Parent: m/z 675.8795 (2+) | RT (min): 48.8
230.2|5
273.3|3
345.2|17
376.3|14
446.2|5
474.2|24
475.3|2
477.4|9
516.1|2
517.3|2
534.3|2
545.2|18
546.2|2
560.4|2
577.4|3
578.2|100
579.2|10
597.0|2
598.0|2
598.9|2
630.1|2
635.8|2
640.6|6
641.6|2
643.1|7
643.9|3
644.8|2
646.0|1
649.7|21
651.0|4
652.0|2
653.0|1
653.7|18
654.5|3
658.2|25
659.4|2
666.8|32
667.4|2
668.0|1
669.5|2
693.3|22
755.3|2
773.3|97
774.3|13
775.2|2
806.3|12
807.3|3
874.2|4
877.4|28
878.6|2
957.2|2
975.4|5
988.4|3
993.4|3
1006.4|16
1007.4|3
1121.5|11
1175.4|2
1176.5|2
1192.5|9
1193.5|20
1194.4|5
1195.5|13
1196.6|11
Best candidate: [TMT6plex]-DEALDTTK[TMT6plex]
Confidence in the match: almost certain
Modified residues: a TMT 6/10/11-plex tag on the N-terminus and a TMT 6/10/11-plex tag on K8; Calculated monoisotopic mass: 1349.7444 Da; Matched intensity: 71%; Bonds covered: 7 of 7; Protein: Testican-2 (Spock2, Q9ER58); Location: 80-87; Taxon: Mus musculus; Neutral mass: 1349.744 Da; Cleavage: one end was not made by the enzyme
Assigned peaks: 345.2 b1, 376.3 y1, 446.2 a2, 474.2 b2, 475.3 b2 iso1, 477.4 y2, 545.2 b3, 546.2 b3 iso1, 578.2 y3, 579.2 y3 iso1, 658.2 b4, 666.8 precursor-H2O++, 693.3 y4, 773.3 b5, 774.3 b5 iso1, 806.3 y5, 807.3 y5 iso1, 874.2 b6, 877.4 y6, 878.6 y6 iso1, 975.4 b7, 988.4 y7-H2O, 1006.4 y7, 1007.4 y7 iso1

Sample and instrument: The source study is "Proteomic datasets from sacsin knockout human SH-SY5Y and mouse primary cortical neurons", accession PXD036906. Species of origin: Mus musculus. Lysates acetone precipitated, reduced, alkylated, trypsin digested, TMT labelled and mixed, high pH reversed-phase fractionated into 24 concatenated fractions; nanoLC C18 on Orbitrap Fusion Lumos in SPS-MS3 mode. The proteins were cleaved with trypsin. How were the ions fragmented? By CID. Fragment tolerance: 0.5 m/z.